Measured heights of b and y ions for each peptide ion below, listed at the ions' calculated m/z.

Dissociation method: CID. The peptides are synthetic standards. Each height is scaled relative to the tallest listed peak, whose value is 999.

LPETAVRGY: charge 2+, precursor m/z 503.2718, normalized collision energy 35
182.0812|40 y1
211.1441|50 b2
239.1026|10 y2
340.1867|40 b3
384.2242|30 b7^2
395.2037|70 y3
412.7349|60 b8^2
441.2344|30 b4
446.7298|999 y8^2
494.2722|330 y4
512.2715|20 b5
565.3093|90 y5
611.3399|10 b6
666.3569|180 y6
795.3995|170 y7
824.4625|60 b8
892.4523|50 y8

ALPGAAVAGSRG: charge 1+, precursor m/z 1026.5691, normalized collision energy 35
319.1725|41 y3
376.1939|41 y4
410.2398|61 b5
447.2310|82 y5
481.2769|245 b6
546.2994|102 y6
580.3453|245 b7
617.3365|82 y7
651.3824|184 b8
688.3737|122 y8
708.4039|102 b9
745.3951|41 y9
795.4359|82 b10
842.4479|550 y10
951.5370|999 b11
955.5320|61 y11

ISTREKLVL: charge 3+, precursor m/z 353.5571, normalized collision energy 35
132.1019|40 y1
201.1234|30 b2
301.1996|20 y5^2
344.2544|150 y3
429.7740|160 y7^2
464.2847|130 b8^2
472.3493|360 y4
473.2900|999 y8^2

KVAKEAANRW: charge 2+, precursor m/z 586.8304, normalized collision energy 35
205.0972|20 y1
228.1707|50 b2
299.2078|90 b3
361.1983|50 y2
427.3027|190 b4
437.7301|100 y7^2
473.2487|450 y8^2
475.2412|140 y3
484.7854|420 b9^2
522.7829|649 y9^2
546.2783|270 y4
556.3453|100 b5
617.3154|659 y5
627.3824|30 b6
698.4196|50 b7
746.3580|999 y6
874.4530|330 y7
945.4901|709 y8
1044.5585|210 y9

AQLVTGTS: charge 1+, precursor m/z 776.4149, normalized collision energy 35
313.1870|330 b3
365.1667|30 y4
412.2554|450 b4
464.2351|100 y5
513.3031|490 b5
570.3246|300 b6
577.3192|290 y6
671.3723|999 b7
705.3777|50 y7

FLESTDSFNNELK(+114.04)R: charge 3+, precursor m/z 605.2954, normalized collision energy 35
261.1598|100 b2
390.2024|30 b3
417.2568|20 y2
444.2383|10 y6^2
530.3409|30 y3
561.2885|40 y8^2
578.2820|10 b5
618.8020|20 y9^2
659.3835|10 y4
669.3259|50 y10^2
712.8419|200 y11^2
773.4265|10 y5
777.3632|999 y12^2
833.9052|60 y13^2

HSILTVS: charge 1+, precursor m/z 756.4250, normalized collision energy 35
225.0982|49 b2
338.1823|111 b3
451.2664|234 b4
532.3341|37 y5
552.3140|259 b5
651.3824|999 b6

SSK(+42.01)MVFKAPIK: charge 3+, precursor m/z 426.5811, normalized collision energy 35
147.1128|100 y1
173.0921|20 b3^2
175.0713|70 b2
238.6123|10 b4^2
260.1969|10 y2
278.6945|30 y5^2
345.1768|40 b3
352.2287|70 y6^2
357.2496|50 y3
361.6807|10 b6^2
401.7629|30 y7^2
461.2468|20 b8^2
467.2831|250 y8^2
476.2173|20 b4
509.7731|110 b9^2
552.3359|999 y9^2
556.3817|30 y5
566.3152|130 b10^2
575.2858|50 b5
595.8519|240 y10^2
703.4501|20 y6
722.3542|20 b6
802.5186|10 y7
921.4863|20 b8

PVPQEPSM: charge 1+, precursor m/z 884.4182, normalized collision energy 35
334.1431|10 y3
422.2398|10 b4
463.1857|40 y4
551.2824|180 b5
688.2971|999 y6
735.3672|20 b7
787.3655|10 y7

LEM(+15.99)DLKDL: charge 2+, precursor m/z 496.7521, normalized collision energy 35
243.1339|200 b2
247.1288|133 y2
373.6913|40 b6^2
375.2238|146 y3
375.6888|27 y6^2
390.1693|67 b3
431.2048|280 b7^2
440.2101|133 y7^2
488.3079|946 y4
505.1963|93 b4
603.3348|107 y5
618.2803|186 b5
746.3753|93 b6
750.3702|999 y6
861.4022|107 b7
879.4128|67 y7

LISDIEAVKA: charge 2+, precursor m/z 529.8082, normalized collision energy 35
218.1499|220 y2
227.1754|240 b2
314.2074|40 b3
317.2183|30 y3
388.2554|40 y4
416.7242|90 y8^2
429.2344|70 b4
485.2844|999 b9^2
517.2980|50 y5
542.3184|30 b5
630.3821|30 y6
671.3610|60 b6
742.3981|30 b7
745.4091|20 y7
832.4411|799 y8
841.4666|420 b8
945.5251|10 y9
969.5615|30 b9